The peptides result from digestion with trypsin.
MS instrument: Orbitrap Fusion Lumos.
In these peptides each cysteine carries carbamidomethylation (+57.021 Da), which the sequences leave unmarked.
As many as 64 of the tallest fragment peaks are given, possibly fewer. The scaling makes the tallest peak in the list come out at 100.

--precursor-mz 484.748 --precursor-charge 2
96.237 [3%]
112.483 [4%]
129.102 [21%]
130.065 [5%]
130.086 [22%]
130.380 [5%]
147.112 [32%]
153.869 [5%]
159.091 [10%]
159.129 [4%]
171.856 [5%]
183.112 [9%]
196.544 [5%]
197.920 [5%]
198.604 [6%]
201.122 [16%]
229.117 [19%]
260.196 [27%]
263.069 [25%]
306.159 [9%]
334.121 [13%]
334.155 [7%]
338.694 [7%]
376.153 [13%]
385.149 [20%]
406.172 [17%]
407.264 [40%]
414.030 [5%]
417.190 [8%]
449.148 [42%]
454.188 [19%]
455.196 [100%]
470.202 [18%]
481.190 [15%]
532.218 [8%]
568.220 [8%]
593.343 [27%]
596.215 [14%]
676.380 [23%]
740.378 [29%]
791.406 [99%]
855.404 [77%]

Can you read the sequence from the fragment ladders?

Precursor m/z = 484.748, charge = 2+, neutral mass = 967.481 Da.

y series, read from the C-terminus, starting from water plus a proton (19.018):
y1 147.112: +128.094 = K
y2 260.196: +113.084 = L/I
y3 407.264: +147.068 = F
y4 593.343: +186.079 = W
y5 740.378: +147.035 = M(+15.99)
y6 855.404: +115.026 = D
Mass difference, last y ion to MH+: 113.08 = L/I

b ions read from the N-terminal end; the starting point is a proton (1.007):
b2 229.117: +228.110 = maybe D + L/I, or E + V, or M + P; order not shown
b3 376.153: +147.036 = M(+15.99)

Match: IDM[Oxidation]WFLK, calculated mass 967.484 Da. Telling L from I takes more than these masses.

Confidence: 99%
Fragment assignments:
m/z 129.102: y1-H2O
m/z 130.086: y1-NH3
m/z 147.112: y1
m/z 159.091: imm. W
m/z 201.122: a2
m/z 229.117: b2
m/z 260.196: y2
m/z 376.153: b3
m/z 407.264: y3
m/z 449.148: int DM[Oxidation]W
m/z 481.190: int M[Oxidation]WF
m/z 593.343: y4
m/z 596.215: int DM[Oxidation]WF
m/z 676.380: y5-CH4SO
m/z 740.378: y5
m/z 791.406: y6-CH4SO
m/z 855.404: y6